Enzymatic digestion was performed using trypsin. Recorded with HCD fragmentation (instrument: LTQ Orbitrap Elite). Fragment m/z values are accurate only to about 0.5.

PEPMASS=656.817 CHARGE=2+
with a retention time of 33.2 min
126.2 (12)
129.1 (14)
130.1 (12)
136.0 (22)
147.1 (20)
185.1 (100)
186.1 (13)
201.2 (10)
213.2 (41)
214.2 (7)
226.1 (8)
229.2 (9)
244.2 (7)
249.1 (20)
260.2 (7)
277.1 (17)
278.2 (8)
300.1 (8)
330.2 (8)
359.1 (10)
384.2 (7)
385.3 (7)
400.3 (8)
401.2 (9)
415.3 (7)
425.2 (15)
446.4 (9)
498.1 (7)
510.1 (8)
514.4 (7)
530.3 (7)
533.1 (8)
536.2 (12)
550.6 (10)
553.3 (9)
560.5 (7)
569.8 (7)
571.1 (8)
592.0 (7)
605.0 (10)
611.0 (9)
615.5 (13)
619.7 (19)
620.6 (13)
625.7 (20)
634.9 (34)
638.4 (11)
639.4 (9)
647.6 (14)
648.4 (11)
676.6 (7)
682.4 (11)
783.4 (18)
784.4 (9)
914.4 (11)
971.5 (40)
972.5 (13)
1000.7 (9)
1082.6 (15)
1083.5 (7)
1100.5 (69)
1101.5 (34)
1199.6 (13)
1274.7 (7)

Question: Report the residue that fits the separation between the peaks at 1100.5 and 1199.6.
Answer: Subtraction gives 99.1, which matches the residue mass of valine (V) (99.1).

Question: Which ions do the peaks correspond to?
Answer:
ion	m/z
y1	147.1
y2	278.2
y3	425.2
y4	553.3
y5	682.4
y6	783.4
y7	914.4
y8	971.5
y9	1100.5
y10	1199.6
b2	213.2
b5	530.3
y1-H2O	129.1
y2-H2O	260.2
y4-NH3	536.2
a2	185.1
y6 isotope	784.4
y8 isotope	972.5
y9 isotope	1101.5

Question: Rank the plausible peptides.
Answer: IVEGMTEQFMK
ID confidence: confident

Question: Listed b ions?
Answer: b2 and b5.

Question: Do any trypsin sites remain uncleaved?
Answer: None.

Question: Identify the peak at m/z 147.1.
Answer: The peak at m/z 147.1 is the ion y1, which here means the last residue (K), charge 1+.

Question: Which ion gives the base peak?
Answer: m/z 185.1 corresponds to a2, i.e. the first 2 residues (IV), charge 1+, minus CO.